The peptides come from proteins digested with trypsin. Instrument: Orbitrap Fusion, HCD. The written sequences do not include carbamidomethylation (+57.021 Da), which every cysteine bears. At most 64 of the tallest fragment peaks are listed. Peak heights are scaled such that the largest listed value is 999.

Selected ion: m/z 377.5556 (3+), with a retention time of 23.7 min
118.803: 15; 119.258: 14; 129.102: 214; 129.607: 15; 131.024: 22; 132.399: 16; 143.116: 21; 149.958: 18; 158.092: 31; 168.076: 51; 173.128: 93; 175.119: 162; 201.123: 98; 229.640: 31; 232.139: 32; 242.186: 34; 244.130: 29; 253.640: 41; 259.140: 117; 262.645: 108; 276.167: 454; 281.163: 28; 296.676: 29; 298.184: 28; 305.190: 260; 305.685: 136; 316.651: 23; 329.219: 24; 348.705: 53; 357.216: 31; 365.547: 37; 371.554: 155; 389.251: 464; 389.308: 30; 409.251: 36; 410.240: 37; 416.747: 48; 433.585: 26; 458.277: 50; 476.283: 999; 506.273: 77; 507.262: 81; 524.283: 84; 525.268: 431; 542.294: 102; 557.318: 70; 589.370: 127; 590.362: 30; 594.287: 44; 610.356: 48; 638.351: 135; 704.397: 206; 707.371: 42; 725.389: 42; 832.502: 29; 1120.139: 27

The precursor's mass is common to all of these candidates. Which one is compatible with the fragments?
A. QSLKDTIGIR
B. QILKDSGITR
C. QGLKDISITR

C; QGLKDISITR.

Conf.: 99%
Assigned peaks: 158.092 a(2), 168.076 b(2)-H2O, 173.128 int IS-CO, 175.119 y(1), 201.123 int IS, 229.640 y(4)-H2O++, 242.186 int LK, 244.130 int KD, 259.140 y(2)-NH3, 262.645 b(5)-H2O++, 276.167 y(2), 281.163 b(3)-H2O, 357.216 int LKD, 371.554 precursor-H2O+++, 389.251 y(3), 409.251 b(4)-H2O, 410.240 b(4)-NH3, 416.747 y(7)++, 458.277 y(4)-H2O, 476.283 y(4), 524.283 b(5)-H2O, 525.268 b(5)-NH3, 542.294 b(5), 589.370 y(5), 638.351 b(6)-NH3, 704.397 y(6), 725.389 b(7)-NH3, 832.502 y(7)